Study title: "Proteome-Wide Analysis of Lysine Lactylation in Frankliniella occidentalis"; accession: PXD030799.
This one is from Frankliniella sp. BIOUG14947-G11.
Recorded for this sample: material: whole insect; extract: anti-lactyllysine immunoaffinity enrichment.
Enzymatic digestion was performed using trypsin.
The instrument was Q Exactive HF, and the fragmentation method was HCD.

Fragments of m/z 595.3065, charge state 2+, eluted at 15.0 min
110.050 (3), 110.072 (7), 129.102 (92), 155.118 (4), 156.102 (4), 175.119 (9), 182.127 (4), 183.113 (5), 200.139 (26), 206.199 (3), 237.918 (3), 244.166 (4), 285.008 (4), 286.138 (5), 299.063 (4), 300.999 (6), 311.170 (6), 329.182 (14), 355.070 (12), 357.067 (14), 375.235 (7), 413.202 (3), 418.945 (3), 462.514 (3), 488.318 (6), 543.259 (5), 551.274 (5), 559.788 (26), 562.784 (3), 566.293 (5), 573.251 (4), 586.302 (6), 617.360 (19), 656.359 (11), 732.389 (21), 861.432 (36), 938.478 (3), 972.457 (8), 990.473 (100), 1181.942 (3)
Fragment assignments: 990.473 -> y(7); 861.432 -> y(6); 200.139 -> b(2); 559.788 -> y(8) 2+; 732.389 -> y(5); 617.360 -> y(4); 329.182 -> b(3); 175.119 -> y(1); 972.457 -> y(7)-H2O; 375.235 -> y(2); 311.170 -> b(3)-H2O; 488.318 -> y(3); 586.302 -> prec-H2O 2+; 183.113 -> b(2)-NH3; 551.274 -> y(8)-NH3 2+; 573.251 -> b(5); 182.127 -> b(2)-H2O
First choice: AKEEDELK[Lactyl]R, 90%
Modifications: lactylation on K8
Monoisotopic mass: 1188.5986 Da
Precursor mass error: -0.2 ppm
Matched intensity: 60%
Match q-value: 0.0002